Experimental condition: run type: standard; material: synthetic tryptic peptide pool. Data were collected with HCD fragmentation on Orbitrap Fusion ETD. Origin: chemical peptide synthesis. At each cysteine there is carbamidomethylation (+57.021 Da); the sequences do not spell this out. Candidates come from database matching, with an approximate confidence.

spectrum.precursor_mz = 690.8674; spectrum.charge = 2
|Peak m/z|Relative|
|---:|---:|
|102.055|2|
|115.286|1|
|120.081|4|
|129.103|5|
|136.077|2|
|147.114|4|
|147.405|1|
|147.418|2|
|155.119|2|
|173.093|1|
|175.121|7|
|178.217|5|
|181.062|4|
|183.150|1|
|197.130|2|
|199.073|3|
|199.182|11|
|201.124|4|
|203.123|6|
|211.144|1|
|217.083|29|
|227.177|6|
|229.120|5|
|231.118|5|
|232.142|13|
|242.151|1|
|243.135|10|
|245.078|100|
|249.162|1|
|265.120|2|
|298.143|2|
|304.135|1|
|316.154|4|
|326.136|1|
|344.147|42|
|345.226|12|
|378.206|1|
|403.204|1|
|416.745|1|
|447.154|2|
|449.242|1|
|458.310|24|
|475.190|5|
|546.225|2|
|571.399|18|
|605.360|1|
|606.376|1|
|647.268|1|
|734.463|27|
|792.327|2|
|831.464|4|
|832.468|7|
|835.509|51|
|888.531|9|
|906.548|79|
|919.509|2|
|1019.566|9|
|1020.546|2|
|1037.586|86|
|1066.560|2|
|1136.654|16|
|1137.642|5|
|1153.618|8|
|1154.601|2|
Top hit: DEVMATYILLGR - 99%
Mods: none
Chemical formula: C61H101N15O19S
Mass error: +6.1 ppm
Explained intensity: 88%
Cleavages seen: 10 of 11
Measured neutral mass: 1379.720 Da
Residues whose order the peaks leave open: D1-E2
Annotation:
  102.055 immonium E
  136.077 immonium Y
  173.093 internal AT
  175.121 y1+
  199.182 internal IL-CO
  201.124 internal EV-CO
  203.123 internal VM-CO
  217.083 a2+
  227.177 internal IL
  229.120 internal EV
  231.118 internal VM
  232.142 y2+
  245.078 b2+
  265.120 internal TY
  304.135 internal MAT
  316.154 a3+
  326.136 b3-H2O+
  344.147 b3+
  345.226 y3+
  378.206 internal TYI
  403.204 internal VMAT
  449.242 internal ATYI
  458.310 y4+
  475.190 b4+
  546.225 b5+
  571.399 y5+
  647.268 b6+
  734.463 y6+
  792.327 b7-H2O+
  835.509 y7+
  888.531 y8-H2O+
  906.548 y8+
  1019.566 y9-H2O+
  1037.586 y9+
  1136.654 y10+
  1137.642 y10+ isotope